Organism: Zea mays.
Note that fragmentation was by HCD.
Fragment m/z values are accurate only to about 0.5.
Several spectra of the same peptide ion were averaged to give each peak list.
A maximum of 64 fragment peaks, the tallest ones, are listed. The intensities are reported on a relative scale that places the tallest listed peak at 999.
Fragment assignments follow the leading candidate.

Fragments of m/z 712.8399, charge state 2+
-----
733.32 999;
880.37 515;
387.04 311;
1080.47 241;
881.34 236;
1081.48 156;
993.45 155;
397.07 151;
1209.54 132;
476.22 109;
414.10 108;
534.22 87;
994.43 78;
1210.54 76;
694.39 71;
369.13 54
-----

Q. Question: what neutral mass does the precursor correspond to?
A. Applying (m/z − 1.00728) × 2 yields 1423.665 Da.

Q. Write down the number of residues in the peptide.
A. Residues: 12.

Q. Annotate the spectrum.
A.
476.22  y4
733.32  y6 +PC[+57.0215]
880.37  y7 +F
993.45  y8 +L
1080.47  y9 +S
1209.54  y10 +E
414.10  b4-H2O
881.34  y7 isotope
994.43  y8 isotope
1081.48  y9 isotope
1210.54  y10 isotope

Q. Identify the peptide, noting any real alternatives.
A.
1) TNESLFPC[+57.0215]ELSK [0.99]

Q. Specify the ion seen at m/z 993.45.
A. The peak at m/z 993.45 is assigned to y8, which represents the last 8 residues (LFPCELSK), charge 1+.

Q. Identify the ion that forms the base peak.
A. The signal at m/z 733.32 corresponds to y6, namely the last 6 residues (PCELSK), charge 1+.